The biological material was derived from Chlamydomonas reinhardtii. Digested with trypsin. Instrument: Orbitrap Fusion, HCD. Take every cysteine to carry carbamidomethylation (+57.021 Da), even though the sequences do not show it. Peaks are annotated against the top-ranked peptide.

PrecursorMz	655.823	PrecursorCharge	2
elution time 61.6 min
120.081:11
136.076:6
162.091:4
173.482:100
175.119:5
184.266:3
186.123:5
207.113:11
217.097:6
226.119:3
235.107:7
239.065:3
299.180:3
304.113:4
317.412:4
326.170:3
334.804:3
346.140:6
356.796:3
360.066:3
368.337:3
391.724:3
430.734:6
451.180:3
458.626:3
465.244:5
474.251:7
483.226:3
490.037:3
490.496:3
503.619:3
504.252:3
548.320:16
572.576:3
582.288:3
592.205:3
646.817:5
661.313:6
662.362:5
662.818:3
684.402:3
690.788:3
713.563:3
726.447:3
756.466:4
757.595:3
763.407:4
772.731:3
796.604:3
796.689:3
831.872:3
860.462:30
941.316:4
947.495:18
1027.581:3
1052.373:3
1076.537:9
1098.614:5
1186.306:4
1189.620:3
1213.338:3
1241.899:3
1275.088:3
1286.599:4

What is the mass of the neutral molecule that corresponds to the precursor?
The neutral mass is 1309.631 Da, from (m/z − 1.00728) × 2.

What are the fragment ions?
175.119 y1 +R
548.320 y4 +PYL
662.362 y5 +N
763.407 y6 +T
860.462 y7 +P
430.734 y7++
947.495 y8 +S
474.251 y8++
1076.537 y9 +E
582.288 y10++ +S
235.107 b2 +FS
451.180 b4 +ES
465.244 y8-H2O++
217.097 b2-H2O
346.140 b3-H2O
207.113 a2
646.817 p-H2O++
304.113 internal-SES
120.081 F immonium
136.076 Y immonium

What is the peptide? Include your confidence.
FSESPTNPYLR
How sure: 0.99
Also possible: n/a

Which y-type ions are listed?
y1, y4, y5, y6, y7, y8, y9 and y10.

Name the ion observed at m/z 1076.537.
m/z 1076.537 is labelled y9, which refers to the last 9 residues (ESPTNPYLR), charge 1+.

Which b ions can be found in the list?
b2 and b4.

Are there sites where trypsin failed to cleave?
None.